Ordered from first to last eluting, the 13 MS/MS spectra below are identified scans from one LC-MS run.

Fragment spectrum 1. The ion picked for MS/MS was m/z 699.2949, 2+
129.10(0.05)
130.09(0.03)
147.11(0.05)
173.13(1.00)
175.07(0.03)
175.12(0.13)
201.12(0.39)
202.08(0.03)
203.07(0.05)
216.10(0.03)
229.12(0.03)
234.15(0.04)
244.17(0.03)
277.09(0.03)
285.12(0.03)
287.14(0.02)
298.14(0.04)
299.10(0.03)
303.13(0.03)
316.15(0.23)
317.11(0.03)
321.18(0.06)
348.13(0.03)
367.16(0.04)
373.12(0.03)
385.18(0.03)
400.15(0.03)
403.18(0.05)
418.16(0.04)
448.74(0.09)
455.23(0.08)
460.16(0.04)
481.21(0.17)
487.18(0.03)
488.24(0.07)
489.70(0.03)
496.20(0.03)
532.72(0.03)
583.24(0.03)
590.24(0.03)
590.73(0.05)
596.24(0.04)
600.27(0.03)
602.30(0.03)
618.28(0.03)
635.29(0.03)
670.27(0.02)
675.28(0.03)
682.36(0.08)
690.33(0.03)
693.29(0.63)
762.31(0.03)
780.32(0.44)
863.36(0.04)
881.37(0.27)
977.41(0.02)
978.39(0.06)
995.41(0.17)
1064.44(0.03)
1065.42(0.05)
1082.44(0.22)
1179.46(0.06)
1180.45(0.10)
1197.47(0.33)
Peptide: SLDSNTSPDC[+57.0215]SSK (99%)
PTMs: carbamidomethylation on C10
Precursor mass error: -1.7 ppm
Cleavages seen: 11 of 12
Peaks accounted for: 129.10 = y1-H2O, 130.09 = y1-NH3, 147.11 = y1, 173.13 = a2, 175.07 = internal SS, 201.12 = b2, 202.08 = internal SN, 203.07 = internal DS, 216.10 = internal NT, 229.12 = internal LD, 234.15 = y2, 285.12 = internal SNT-H2O, 298.14 = b3-H2O, 299.10 = internal DSN-H2O, 303.13 = internal SNT, 316.15 = b3, 317.11 = internal DSN, 321.18 = y3, 385.18 = b4-H2O, 403.18 = b4, 418.16 = internal DSNT, 481.21 = y4, 532.72 = y10-H2O^2, 590.24 = y11-H2O^2, 590.73 = y11-NH3^2, 596.24 = y5, 600.27 = b6-H2O, 618.28 = b6, 675.28 = y6-H2O, 693.29 = y6, 762.31 = y7-H2O, 780.32 = y7, 863.36 = y8-H2O, 881.37 = y8, 977.41 = y9-H2O, 978.39 = y9-NH3, 995.41 = y9, 1064.44 = y10-H2O, 1065.42 = y10-NH3, 1082.44 = y10, 1179.46 = y11-H2O, 1180.45 = y11-NH3, 1197.47 = y11

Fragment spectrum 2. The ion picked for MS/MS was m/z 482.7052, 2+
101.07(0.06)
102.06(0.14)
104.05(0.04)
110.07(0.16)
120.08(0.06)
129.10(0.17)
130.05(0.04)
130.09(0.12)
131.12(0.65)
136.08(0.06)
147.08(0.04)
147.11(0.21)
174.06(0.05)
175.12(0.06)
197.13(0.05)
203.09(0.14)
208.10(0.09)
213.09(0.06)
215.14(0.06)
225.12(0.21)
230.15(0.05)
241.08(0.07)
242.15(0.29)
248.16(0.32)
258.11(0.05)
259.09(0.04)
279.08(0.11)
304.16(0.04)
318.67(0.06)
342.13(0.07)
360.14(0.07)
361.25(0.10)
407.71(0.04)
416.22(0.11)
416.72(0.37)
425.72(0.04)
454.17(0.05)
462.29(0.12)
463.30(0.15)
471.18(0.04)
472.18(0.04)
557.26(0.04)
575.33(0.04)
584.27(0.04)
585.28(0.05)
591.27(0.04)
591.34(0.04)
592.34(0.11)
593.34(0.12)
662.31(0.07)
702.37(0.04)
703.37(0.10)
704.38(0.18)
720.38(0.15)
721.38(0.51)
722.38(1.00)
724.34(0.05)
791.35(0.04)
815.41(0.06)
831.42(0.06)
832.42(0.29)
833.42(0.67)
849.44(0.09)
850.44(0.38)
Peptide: [+42.0106]-MEATGEER (90%)
PTMs: acetylation on the N-terminus
Precursor mass error: -0.9 ppm
Cleavages seen: 4 of 7
Peaks accounted for: 102.06 = Imm-E, 104.05 = Imm-M, 174.06 = b1, 175.12 = y1, 304.16 = y2, 662.31 = y6, 791.35 = y7

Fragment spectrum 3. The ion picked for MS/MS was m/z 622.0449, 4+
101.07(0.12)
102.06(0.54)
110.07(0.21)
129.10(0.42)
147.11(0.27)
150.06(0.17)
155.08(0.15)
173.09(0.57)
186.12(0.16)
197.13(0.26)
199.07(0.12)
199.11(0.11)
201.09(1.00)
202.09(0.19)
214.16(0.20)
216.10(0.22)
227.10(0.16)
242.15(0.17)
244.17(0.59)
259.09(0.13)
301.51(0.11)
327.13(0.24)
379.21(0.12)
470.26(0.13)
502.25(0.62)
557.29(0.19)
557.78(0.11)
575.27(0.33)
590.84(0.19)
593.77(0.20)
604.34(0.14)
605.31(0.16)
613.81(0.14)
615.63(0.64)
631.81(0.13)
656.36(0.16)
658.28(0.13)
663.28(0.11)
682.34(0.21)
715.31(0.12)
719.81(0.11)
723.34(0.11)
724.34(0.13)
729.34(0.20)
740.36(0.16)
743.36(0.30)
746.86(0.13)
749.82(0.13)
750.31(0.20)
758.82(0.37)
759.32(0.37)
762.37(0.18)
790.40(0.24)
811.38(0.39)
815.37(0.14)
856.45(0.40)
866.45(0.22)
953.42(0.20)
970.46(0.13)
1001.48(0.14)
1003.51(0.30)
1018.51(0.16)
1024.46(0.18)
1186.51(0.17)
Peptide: AEVGKEELLSNESETEHEETPK (99%)
PTMs: none
Precursor mass error: +0.0 ppm
Cleavages seen: 12 of 21
Peaks accounted for: 102.06 = Imm-E, 110.07 = Imm-H, 129.10 = y1-H2O, 147.11 = y1, 173.09 = a2, 201.09 = b2, 244.17 = y2, 593.77 = y10^2, 658.28 = y11^2, 715.31 = y12^2, 723.34 = y6-NH3, 729.34 = y19^3, 740.36 = y6, 743.36 = b7, 749.82 = y13-H2O^2, 750.31 = y13-NH3^2, 758.82 = y13^2, 759.32 = y13^2 13C, 762.37 = y20^3, 815.37 = y14^2, 856.45 = b8, 953.42 = y8-NH3, 970.46 = y8, 1186.51 = y10

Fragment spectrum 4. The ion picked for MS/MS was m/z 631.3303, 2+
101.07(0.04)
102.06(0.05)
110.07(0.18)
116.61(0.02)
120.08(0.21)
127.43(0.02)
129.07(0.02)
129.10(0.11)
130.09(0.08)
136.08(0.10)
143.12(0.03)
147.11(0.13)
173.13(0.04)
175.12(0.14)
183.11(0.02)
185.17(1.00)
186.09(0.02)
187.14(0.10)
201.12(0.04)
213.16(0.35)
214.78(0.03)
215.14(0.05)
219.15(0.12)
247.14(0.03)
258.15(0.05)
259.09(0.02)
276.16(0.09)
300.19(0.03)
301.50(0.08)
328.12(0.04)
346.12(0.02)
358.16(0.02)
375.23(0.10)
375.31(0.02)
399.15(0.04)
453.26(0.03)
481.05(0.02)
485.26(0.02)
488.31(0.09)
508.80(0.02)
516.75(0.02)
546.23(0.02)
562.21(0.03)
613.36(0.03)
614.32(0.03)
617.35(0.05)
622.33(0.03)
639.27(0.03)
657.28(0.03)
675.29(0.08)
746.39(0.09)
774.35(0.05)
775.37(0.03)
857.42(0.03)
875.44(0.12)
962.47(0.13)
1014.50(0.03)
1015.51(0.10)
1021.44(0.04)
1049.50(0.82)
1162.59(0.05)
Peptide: VLSSEEELVEK (99%)
PTMs: none
Precursor mass error: +0.9 ppm
Cleavages seen: 10 of 10
Peaks accounted for: 102.06 = Imm-E, 129.10 = y1-H2O, 130.09 = y1-NH3, 147.11 = y1, 173.13 = internal LS-CO, 183.11 = internal LS-H2O, 185.17 = a2, 201.12 = internal LS, 213.16 = b2, 258.15 = y2-H2O, 259.09 = internal EE, 276.16 = y2, 300.19 = b3, 328.12 = internal SEE-H2O, 346.12 = internal SEE, 375.23 = y3, 488.31 = y4, 617.35 = y5, 622.33 = prec-H2O^2, 746.39 = y6, 774.35 = b7, 857.42 = y7-H2O, 875.44 = y7, 962.47 = y8, 1049.50 = y9, 1162.59 = y10

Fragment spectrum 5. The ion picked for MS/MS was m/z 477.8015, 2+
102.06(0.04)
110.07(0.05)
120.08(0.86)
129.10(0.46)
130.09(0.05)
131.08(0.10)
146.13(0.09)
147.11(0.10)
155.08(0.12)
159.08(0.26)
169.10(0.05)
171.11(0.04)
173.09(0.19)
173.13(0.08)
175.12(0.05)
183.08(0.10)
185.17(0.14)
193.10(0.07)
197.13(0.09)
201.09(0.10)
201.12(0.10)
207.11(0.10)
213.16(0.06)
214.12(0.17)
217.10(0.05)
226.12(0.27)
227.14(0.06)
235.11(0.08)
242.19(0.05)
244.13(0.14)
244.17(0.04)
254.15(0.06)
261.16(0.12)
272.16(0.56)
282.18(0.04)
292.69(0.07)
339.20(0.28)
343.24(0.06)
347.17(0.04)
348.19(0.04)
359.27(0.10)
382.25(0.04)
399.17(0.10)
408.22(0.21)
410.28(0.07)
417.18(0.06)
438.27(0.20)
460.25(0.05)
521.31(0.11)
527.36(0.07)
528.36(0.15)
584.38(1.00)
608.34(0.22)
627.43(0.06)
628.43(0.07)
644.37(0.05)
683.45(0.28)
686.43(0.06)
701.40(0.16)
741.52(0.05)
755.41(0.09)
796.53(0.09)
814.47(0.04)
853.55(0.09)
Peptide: TGLVPQLVK (99%)
PTMs: none
Precursor mass error: -2.6 ppm
Cleavages seen: 7 of 8
Peaks accounted for: 129.10 = y1-H2O, 130.09 = y1-NH3, 131.08 = a2, 147.11 = y1, 159.08 = b2, 244.17 = y4^2, 254.15 = b3-H2O, 272.16 = b3, 292.69 = y5^2, 339.20 = internal PQL, 359.27 = y3, 438.27 = internal LVPQ, 584.38 = y5, 683.45 = y6, 796.53 = y7, 853.55 = y8

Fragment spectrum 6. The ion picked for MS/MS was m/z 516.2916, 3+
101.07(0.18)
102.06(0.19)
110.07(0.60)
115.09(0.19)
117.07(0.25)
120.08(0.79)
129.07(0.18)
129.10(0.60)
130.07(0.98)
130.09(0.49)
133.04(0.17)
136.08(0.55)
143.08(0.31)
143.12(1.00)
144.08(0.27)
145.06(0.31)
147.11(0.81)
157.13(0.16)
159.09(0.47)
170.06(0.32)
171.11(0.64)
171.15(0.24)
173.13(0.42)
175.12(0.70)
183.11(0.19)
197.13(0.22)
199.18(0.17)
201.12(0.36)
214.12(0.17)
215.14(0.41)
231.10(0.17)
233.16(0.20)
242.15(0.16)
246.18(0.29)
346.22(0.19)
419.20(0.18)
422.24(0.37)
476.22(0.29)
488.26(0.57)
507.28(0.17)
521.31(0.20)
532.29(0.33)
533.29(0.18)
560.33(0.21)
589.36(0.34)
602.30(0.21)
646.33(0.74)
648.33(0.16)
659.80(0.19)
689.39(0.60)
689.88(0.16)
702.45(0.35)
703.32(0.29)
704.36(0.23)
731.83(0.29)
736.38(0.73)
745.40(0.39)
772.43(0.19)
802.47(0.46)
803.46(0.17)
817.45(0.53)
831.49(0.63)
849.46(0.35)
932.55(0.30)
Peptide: SHPPLNVLEQATIK (99%)
PTMs: none
Precursor mass error: +1.0 ppm
Cleavages seen: 7 of 13
Peaks accounted for: 101.07 = Imm-Q, 102.06 = Imm-E, 110.07 = Imm-H, 129.10 = y1-H2O, 130.09 = y1-NH3, 147.11 = y1, 419.20 = b4, 422.24 = internal PPLN, 521.31 = internal PPLNV, 532.29 = b5, 560.33 = y5, 646.33 = b6, 689.39 = y6, 745.40 = b7, 802.47 = y7

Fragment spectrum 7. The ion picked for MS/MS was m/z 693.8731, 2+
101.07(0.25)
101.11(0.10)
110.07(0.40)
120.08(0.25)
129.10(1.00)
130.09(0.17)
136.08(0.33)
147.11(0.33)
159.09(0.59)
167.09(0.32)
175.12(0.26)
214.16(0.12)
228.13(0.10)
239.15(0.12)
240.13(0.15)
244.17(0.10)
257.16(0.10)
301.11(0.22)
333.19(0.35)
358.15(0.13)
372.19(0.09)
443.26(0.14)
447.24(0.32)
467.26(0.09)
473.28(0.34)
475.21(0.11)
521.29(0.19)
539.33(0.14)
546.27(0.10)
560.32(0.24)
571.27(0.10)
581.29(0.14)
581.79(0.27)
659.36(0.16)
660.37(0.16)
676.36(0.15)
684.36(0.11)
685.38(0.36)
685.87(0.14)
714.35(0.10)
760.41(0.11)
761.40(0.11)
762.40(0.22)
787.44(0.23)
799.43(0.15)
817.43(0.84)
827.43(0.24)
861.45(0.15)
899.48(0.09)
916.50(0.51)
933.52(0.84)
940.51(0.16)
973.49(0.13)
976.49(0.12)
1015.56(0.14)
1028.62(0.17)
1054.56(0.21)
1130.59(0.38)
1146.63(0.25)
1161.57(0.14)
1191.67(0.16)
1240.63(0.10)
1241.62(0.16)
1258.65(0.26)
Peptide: KQDVENILNWK (99%)
PTMs: none
Precursor mass error: +1.0 ppm
Cleavages seen: 9 of 10
Peaks accounted for: 101.07 = Imm-Q, 101.11 = a1, 129.10 = y1-H2O, 130.09 = y1-NH3, 147.11 = y1, 159.09 = Imm-W, 239.15 = b2-H2O, 240.13 = b2-NH3, 257.16 = b2, 333.19 = y2, 372.19 = b3, 447.24 = y3, 560.32 = y4, 714.35 = b6, 827.43 = b7, 916.50 = y7, 940.51 = b8, 1015.56 = y8, 1054.56 = b9, 1130.59 = y9, 1240.63 = b10, 1241.62 = y10-NH3, 1258.65 = y10
Probable co-eluting peptide: VIHGNPSGVDNAVGTWGGALR (3+), giving 175.12 = y1, 473.28 = y5, 521.29 = b5, 659.36 = y6, 760.41 = y7, 762.40 = b8, 817.43 = y8, 976.49 = b10, 1161.57 = b12

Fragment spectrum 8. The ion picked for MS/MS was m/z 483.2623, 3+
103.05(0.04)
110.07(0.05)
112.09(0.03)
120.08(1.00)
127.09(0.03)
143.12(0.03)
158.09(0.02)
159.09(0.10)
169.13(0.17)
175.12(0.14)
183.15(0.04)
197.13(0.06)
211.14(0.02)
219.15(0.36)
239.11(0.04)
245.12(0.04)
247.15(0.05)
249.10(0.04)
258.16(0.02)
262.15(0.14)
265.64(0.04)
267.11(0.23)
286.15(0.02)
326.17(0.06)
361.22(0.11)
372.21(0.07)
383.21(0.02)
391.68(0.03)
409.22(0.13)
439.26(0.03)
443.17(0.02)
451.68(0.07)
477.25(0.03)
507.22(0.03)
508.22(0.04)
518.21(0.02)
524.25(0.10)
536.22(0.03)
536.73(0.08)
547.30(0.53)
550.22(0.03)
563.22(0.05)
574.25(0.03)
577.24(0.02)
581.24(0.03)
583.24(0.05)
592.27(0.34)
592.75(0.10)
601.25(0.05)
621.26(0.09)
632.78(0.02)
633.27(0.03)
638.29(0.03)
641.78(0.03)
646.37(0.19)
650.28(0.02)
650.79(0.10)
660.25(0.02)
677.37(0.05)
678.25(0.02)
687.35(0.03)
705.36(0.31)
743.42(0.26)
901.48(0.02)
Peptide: HEPLDLPVWVSR (99%)
PTMs: none
Precursor mass error: +2.2 ppm
Cleavages seen: 8 of 11
Peaks accounted for: 110.07 = Imm-H, 112.09 = Imm-R-NH3, 158.09 = y1-NH3, 159.09 = Imm-W, 169.13 = internal PV-CO, 175.12 = y1, 183.15 = internal PL-CO, 197.13 = internal PV, 211.14 = internal PL, 239.11 = a2, 245.12 = y2-NH3, 249.10 = b2-H2O, 262.15 = y2, 265.64 = y4-NH3^2, 267.11 = b2, 326.17 = internal PLD, 361.22 = y3, 372.21 = y6^2, 383.21 = internal PVW, 439.26 = internal PLDL, 477.25 = b4, 547.30 = y4, 646.37 = y5, 677.37 = a6, 687.35 = b6-H2O, 705.36 = b6, 743.42 = y6, 901.48 = b8

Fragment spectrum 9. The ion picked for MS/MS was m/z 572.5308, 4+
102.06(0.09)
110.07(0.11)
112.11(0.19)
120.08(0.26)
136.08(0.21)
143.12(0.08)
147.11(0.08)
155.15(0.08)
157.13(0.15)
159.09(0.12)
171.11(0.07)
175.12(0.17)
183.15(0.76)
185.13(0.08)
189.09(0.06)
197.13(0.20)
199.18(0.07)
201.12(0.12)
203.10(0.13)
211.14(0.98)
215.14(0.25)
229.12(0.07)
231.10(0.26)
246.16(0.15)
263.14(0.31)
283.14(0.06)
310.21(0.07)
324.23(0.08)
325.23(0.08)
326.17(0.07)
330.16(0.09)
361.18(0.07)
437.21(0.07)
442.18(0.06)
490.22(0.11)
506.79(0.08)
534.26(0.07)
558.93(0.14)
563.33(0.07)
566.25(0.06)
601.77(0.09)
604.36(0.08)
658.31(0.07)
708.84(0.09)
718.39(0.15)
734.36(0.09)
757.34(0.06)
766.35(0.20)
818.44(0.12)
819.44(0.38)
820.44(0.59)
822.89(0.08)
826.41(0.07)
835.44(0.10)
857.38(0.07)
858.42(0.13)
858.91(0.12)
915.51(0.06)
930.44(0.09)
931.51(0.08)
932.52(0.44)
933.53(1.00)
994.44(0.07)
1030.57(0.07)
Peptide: ELTEVALDTIAHHTSFEAM[+15.9949]R (98%)
PTMs: oxidation on M19
Precursor mass error: -0.4 ppm
Cleavages seen: 10 of 19
Peaks accounted for: 102.06 = a1, 110.07 = Imm-H, 120.08 = Imm-F, 175.12 = y1, 215.14 = a2, 326.17 = b3-H2O, 566.25 = y9^2, 601.77 = y10^2, 658.31 = y11^2, 708.84 = y12^2, 734.36 = y13-CH4SO^2, 757.34 = y13-H2O^2, 766.35 = y13^2, 822.89 = y14^2, 826.41 = y15-CH4SO^2, 857.38 = y7, 858.42 = y15^2, 930.44 = y8-CH4SO, 994.44 = y8

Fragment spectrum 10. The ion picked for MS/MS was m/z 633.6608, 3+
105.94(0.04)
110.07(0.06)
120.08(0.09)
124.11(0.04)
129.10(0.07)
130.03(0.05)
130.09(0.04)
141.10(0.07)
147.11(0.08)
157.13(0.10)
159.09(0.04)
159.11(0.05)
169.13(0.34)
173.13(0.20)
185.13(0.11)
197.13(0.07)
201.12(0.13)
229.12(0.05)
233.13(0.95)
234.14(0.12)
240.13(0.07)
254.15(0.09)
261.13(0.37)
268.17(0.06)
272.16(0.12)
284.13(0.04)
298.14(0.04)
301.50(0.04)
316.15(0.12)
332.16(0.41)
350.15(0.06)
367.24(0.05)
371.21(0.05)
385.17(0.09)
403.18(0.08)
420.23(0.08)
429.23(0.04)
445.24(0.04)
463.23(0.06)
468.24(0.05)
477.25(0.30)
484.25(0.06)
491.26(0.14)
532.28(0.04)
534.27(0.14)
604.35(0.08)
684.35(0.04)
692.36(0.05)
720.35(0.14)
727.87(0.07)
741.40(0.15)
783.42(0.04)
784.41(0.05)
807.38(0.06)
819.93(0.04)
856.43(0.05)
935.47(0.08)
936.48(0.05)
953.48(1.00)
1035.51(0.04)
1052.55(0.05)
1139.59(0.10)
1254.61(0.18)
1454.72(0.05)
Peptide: M[+15.9949]IALSIDSVPDHLAWSK (99%)
PTMs: oxidation on M1
Precursor mass error: -0.1 ppm
Cleavages seen: 15 of 16
Peaks accounted for: 110.07 = Imm-H, 129.10 = y1-H2O, 130.09 = y1-NH3, 147.11 = y1, 157.13 = internal IA-CO, 159.09 = Imm-W, 173.13 = internal LS-CO, 185.13 = internal IA, 197.13 = b2-CH4SO, 201.12 = internal LS, 229.12 = internal ID, 233.13 = a2, 234.14 = y2, 254.15 = internal ALS-H2O, 261.13 = b2, 268.17 = b3-CH4SO, 272.16 = internal ALS, 298.14 = internal SID-H2O, 316.15 = internal SID, 332.16 = b3, 350.15 = internal PDH, 371.21 = y6^2, 403.18 = internal SIDS, 420.23 = y3, 429.23 = internal LSID, 445.24 = b4, 468.24 = y8-H2O^2, 477.25 = y8^2, 491.26 = y4, 532.28 = b5, 534.27 = internal PDHLA, 604.35 = y5, 684.35 = y12^2, 720.35 = internal PDHLAW, 727.87 = y13^2, 741.40 = y6, 783.42 = b8-CH4SO, 784.41 = y14^2, 819.93 = y15^2, 856.43 = y7, 935.47 = y8-H2O, 953.48 = y8, 1052.55 = y9, 1139.59 = y10, 1254.61 = y11, 1454.72 = y13

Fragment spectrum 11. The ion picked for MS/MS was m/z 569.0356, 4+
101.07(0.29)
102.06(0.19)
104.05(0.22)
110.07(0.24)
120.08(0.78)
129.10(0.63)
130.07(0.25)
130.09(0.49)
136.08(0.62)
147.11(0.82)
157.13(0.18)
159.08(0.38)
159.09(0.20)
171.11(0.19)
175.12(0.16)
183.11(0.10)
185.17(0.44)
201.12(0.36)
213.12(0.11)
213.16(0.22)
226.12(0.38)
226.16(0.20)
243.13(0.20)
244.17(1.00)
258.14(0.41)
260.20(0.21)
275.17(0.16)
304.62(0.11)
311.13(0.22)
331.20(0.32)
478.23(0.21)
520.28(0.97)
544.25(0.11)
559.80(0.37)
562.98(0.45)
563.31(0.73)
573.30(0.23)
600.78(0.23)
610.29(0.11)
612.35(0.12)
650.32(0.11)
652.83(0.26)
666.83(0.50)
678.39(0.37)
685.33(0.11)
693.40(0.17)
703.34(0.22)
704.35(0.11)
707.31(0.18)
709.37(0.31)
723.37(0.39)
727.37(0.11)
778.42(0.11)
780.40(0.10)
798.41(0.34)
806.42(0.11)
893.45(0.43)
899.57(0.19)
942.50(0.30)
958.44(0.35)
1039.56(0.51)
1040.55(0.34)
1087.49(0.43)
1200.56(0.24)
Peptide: TGVGYPQLSAVIEC[+57.0215]ADSAHGLK (99%)
PTMs: carbamidomethylation on C14
Precursor mass error: -1.1 ppm
Cleavages seen: 13 of 21
Peaks accounted for: 101.07 = Imm-Q, 102.06 = Imm-E, 110.07 = Imm-H, 129.10 = y1-H2O, 130.09 = y1-NH3, 136.08 = Imm-Y, 147.11 = y1, 159.08 = b2, 258.14 = b3, 260.20 = y2, 478.23 = b5, 544.25 = y10^2, 600.78 = y11^2, 612.35 = y6, 650.32 = y12^2, 685.33 = b7-H2O, 703.34 = b7, 709.37 = y7-H2O, 727.37 = y7, 780.40 = y8-H2O, 798.41 = y8, 958.44 = y9, 1087.49 = y10, 1200.56 = y11

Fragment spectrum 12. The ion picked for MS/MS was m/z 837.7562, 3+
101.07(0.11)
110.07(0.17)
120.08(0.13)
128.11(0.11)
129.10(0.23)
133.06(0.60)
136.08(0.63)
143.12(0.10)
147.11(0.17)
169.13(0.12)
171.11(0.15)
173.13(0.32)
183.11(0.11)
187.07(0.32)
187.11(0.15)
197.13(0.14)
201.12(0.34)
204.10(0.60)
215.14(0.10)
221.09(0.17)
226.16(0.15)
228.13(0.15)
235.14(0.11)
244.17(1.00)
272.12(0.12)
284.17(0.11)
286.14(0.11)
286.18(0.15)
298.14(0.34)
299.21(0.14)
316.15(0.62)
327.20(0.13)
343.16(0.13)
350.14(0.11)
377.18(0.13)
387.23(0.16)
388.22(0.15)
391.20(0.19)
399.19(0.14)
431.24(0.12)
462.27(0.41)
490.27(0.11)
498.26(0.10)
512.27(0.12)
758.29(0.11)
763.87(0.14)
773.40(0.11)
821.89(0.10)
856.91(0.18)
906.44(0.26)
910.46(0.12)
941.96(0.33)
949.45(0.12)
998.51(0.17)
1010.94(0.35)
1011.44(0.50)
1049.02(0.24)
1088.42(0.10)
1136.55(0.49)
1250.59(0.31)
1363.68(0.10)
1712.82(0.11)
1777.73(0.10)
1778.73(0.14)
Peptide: VTDVTLAVADYINPEHLNDFHK (99%)
PTMs: none
Precursor mass error: +1.0 ppm
Cleavages seen: 15 of 21
Peaks accounted for: 110.07 = Imm-H, 120.08 = Imm-F, 129.10 = y1-H2O, 136.08 = Imm-Y, 143.12 = internal AV-CO, 147.11 = y1, 171.11 = internal AV, 173.13 = a2, 183.11 = b2-H2O, 187.07 = internal AD, 197.13 = internal TL-H2O, 201.12 = b2, 215.14 = internal TL, 228.13 = internal IN, 284.17 = y2, 286.14 = internal VAD, 286.18 = internal TLA, 298.14 = b3-H2O, 316.15 = b3, 343.16 = internal LND, 350.14 = internal ADY, 391.20 = internal YIN, 431.24 = y3, 498.26 = b5-H2O, 763.87 = y12^2, 773.40 = y6, 856.91 = y14^2, 906.44 = y15^2, 941.96 = y16^2, 998.51 = y17^2, 1049.02 = y18^2, 1136.55 = y9, 1250.59 = y10, 1363.68 = y11, 1712.82 = y14

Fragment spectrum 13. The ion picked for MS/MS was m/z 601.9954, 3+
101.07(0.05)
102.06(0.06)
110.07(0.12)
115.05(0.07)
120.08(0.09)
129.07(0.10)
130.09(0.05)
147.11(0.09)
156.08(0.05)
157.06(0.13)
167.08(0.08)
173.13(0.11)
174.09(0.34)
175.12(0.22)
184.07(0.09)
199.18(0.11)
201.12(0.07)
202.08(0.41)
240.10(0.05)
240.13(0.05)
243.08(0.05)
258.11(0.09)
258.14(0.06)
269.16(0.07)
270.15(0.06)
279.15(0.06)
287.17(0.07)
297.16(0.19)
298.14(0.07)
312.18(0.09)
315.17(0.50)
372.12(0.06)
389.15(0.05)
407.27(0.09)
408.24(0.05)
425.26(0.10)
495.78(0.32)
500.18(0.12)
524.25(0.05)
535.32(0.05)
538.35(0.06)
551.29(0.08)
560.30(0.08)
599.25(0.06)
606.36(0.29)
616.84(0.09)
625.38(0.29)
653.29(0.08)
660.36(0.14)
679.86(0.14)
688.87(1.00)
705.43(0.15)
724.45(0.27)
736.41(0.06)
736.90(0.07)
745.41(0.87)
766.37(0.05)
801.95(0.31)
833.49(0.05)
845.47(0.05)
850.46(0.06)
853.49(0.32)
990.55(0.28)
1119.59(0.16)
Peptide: NSLLGSLEHEVSILHR (99%)
PTMs: none
Precursor mass error: +0.3 ppm
Cleavages seen: 15 of 15
Peaks accounted for: 102.06 = Imm-E, 110.07 = Imm-H, 173.13 = internal SL-CO, 174.09 = a2, 175.12 = y1, 184.07 = b2-H2O, 201.12 = internal SL, 202.08 = b2, 240.13 = internal LGS-H2O, 258.14 = internal LGS, 287.17 = a3, 297.16 = b3-H2O, 298.14 = b3-NH3, 312.18 = y2, 315.17 = b3, 425.26 = y3, 495.78 = y8^2, 538.35 = y4, 551.29 = y9-H2O^2, 560.30 = y9^2, 616.84 = y10^2, 625.38 = y5, 660.36 = y11^2, 679.86 = y12-H2O^2, 688.87 = y12^2, 724.45 = y6, 736.41 = y13-H2O^2, 736.90 = y13-NH3^2, 745.41 = y13^2, 801.95 = y14^2, 845.47 = y15^2, 853.49 = y7, 990.55 = y8, 1119.59 = y9

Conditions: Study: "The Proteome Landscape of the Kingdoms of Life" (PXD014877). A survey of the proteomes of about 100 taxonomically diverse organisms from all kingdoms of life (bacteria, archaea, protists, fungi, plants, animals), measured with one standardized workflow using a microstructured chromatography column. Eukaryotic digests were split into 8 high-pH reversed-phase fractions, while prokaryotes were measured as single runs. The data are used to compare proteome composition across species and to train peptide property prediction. Peptides were generated by digestion with trypsin. MS/MS on Q Exactive, fragmentation by HCD.